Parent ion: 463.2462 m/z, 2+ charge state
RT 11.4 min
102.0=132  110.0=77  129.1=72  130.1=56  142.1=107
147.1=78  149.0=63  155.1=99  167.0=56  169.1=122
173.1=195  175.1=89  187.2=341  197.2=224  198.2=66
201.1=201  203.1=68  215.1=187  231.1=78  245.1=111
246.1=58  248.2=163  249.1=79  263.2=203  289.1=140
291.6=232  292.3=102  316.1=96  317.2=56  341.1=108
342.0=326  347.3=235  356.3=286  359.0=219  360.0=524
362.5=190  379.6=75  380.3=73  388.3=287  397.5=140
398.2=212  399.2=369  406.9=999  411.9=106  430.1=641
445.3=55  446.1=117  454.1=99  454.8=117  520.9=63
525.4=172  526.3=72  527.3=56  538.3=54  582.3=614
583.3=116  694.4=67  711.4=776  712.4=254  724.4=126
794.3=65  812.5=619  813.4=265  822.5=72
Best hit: ITEGHVNR - 99%
PTMs: none
Molecular formula: C38H64N14O13
Mass error: +0.1 ppm
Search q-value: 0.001
Source protein: Major tropism determinant N-terminal domain-containing protein (Ccel_1095, B8HZV4)
Position in protein: 118-125
Taxon: Ruminiclostridium cellulolyticum
Cleavage: one end was not made by the enzyme
Annotated peaks: 406.9 -> y7^2; 711.4 -> y6; 812.5 -> y7; 582.3 -> y5; 187.2 -> a2; 388.3 -> y3; 356.3 -> y6^2; 813.4 -> y7+i; 712.4 -> y6+i; 197.2 -> b2-18; 263.2 -> y4^2; 215.1 -> b2; 525.4 -> y4; 289.1 -> y2; 583.3 -> y5+i; 175.1 -> y1; 110.0 -> imm H; 526.3 -> y4+i; 694.4 -> y6-17; 794.3 -> y7-18; 538.3 -> b5

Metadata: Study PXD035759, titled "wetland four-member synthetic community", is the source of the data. Sample conditions: organism: Ruminiclostridium cellulolyticum + Desulfovibrio vulgaris + Methanospirillum hungatei + Methanosaeta concilii; strain: H10 + Hildenborough + JF-1 + GP6; material: cells (quad-culture cell pellet); medium: modified VM medium with 10 g/L cellulose. Peptides were produced with trypsin as the protease. Instrument used: LTQ Orbitrap Elite. Fragmentation used: HCD. Expect fragment mass errors of up to 0.5 m/z.